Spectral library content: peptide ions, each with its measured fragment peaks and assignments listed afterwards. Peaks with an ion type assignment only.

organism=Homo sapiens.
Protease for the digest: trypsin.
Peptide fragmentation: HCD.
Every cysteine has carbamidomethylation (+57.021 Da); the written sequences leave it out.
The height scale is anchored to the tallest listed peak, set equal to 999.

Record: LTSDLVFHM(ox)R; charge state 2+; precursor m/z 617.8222
120.082:56[imm F] 175.120:94[y1] 185.167:101[int(LV-CO)] 187.145:559[a2]
197.130:175[b2-H2O] 213.161:57[int(LV)] 215.140:524[b2] 258.158:61[y2-CH4SO]
284.164:96[b3-H2O] 304.117:179[int(TSD)] 316.153:262[int(SDL)] 322.155:105[y2]
353.179:54[y5++] 389.207:66[a4] 395.219:188[y3-CH4SO] 399.194:53[b4-H2O]
409.724:103[y6++] 417.201:414[b4] 459.217:301[y3] 467.240:101[y7++]
478.758:256[y8-CH4SO++] 510.755:175[y8++] 511.256:191[y8++ isotope] 542.290:679[y4-CH4SO]
561.278:347[y9++] 585.823:95[precursor-CH4SO++] 606.286:999[y4] 641.357:684[y5-CH4SO]
705.357:527[y5] 754.446:295[y6-CH4SO] 818.440:295[y6] 869.470:289[y7-CH4SO]
933.468:221[y7] 956.507:994[y8-CH4SO] 1020.498:406[y8] 1057.548:94[y9-CH4SO]
Confidence: high